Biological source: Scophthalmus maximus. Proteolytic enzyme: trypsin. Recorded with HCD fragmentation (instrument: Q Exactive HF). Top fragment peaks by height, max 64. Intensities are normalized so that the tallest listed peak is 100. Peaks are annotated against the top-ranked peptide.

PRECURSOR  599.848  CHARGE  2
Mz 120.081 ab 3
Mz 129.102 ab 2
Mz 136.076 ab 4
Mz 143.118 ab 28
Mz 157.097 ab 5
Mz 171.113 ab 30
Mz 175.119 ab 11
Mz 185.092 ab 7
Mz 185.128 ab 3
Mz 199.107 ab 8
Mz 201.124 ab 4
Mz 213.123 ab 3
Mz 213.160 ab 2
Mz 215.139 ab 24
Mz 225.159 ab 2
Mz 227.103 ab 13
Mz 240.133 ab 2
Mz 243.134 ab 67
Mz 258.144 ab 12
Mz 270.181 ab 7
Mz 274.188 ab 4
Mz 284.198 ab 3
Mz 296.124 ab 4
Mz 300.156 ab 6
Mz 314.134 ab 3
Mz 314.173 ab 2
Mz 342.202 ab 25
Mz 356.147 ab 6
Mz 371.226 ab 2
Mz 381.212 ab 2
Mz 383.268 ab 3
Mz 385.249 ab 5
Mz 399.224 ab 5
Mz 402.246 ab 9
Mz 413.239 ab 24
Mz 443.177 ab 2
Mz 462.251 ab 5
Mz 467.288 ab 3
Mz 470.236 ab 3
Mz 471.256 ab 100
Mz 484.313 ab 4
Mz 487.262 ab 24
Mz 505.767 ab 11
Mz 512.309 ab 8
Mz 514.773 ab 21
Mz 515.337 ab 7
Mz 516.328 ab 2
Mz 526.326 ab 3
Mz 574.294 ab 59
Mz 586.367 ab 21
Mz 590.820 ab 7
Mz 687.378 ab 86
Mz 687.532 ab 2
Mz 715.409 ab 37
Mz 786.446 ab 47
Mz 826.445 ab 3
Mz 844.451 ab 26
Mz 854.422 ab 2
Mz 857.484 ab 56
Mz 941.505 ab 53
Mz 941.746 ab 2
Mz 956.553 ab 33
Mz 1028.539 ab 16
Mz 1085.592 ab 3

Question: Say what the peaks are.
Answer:
175.119: y1+ +R
487.262: y4+ +PSQ
574.294: y5+ +S
687.378: y6+ +L
786.446: y7+ +V
857.484: y8+ +A
956.553: y9+ +V
1085.592: y10+ +E
243.134: b2+ +LE
342.202: b3+ +V
413.239: b4+ +A
512.309: b5+ +V
470.236: y4-NH3+
215.139: a2+
484.313: a5+
157.097: int. SP-CO
185.092: int. SP
201.124: int. LS
213.160: int. VL
270.181: int. VAV
284.198: int. AVL
300.156: int. EVA
371.226: int. AVLS
383.268: int. VAVL
399.224: int. EVAV

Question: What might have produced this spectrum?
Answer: LEVAVLSPSQR
Est. probability: 0.90
Runners-up: none close
Probably mixed in: GLSPEEALQVR [z=2] - b2+ 171.113, b3+ 258.144, y2+ 274.188, y3+ 402.246, y5+ 586.367, y6+ 715.409, y7+ 844.451, y8+ 941.505, y9+ 1028.539